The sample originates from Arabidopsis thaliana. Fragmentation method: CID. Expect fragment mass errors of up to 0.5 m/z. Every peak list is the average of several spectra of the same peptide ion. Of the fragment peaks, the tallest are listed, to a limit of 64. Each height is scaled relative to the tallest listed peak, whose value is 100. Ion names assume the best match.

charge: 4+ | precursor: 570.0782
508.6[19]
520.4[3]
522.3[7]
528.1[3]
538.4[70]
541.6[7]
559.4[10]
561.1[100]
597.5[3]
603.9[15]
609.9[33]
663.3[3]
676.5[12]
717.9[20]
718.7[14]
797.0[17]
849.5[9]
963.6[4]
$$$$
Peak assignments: y2-H2O (520.4), y2 (538.4), b8(2+) (597.5), b10(2+) (676.5), b11-H2O(2+) (717.9), b13-H2O(2+) (797.0)
Peptide call: [iTRAQ8plex]-LLDSHLIPSATASESK[iTRAQ8plex]
Reliability: low, 60%
Lower-ranked matches: none of these, low, 40%